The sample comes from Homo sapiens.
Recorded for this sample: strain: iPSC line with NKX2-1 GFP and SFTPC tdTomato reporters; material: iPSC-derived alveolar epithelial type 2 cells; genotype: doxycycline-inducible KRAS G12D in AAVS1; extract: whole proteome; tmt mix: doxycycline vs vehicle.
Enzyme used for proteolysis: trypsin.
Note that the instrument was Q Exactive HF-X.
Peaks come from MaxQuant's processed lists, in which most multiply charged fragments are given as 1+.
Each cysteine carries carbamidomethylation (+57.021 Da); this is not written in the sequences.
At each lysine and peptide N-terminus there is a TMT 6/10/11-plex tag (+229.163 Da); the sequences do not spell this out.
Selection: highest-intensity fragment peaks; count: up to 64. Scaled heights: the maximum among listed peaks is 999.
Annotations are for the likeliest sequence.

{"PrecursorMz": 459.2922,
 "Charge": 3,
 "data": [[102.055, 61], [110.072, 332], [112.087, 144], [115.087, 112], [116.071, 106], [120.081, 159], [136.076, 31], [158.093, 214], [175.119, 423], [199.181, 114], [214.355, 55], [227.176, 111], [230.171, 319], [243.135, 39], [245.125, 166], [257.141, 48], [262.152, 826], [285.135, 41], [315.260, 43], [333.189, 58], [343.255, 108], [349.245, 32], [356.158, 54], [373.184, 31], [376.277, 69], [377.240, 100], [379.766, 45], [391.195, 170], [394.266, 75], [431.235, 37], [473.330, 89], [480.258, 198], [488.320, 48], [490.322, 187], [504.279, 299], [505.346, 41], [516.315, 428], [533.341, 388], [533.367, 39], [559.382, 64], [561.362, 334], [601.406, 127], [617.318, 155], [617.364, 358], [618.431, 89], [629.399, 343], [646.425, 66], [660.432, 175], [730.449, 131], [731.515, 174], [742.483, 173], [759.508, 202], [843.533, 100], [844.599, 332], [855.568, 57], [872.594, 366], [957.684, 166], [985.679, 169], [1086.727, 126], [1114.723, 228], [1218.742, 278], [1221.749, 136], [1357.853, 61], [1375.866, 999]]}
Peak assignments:
y1 +R: 175.119
y2 +S: 262.152
y3 +E: 391.195
y4 +I: 504.279
y5 +L: 617.364
y6 +I: 730.449
y7 +L: 843.533
b1 +F: 377.240
b2 +R: 533.341
b3 +L: 646.425
b4 +I: 759.508
b5 +L: 872.594
b6 +I: 985.679
b7 +E: 1114.723
y1-NH3: 158.093
y2-NH3: 245.125
y3-H2O: 373.184
b2-NH3: 516.315
b3-NH3: 629.399
b4-NH3: 742.483
b5-NH3: 855.568
a1: 349.245
a2: 505.346
a3: 618.431
a4: 731.515
a5: 844.599
a6: 957.684
a7: 1086.727
precursor: 1375.866
internal-LI-CO: 199.181
internal-LI: 227.176
internal-IE: 243.135
imm E: 102.055
imm R-NH3: 112.087
imm F: 120.081
whole tag: 230.171
Assignment: FRLILIESR
Posterior probability: 99%
Mods: only the fixed ones; Chemical formula: C61[13C]4H111N16[15N]O15; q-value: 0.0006; Taxon: Homo sapiens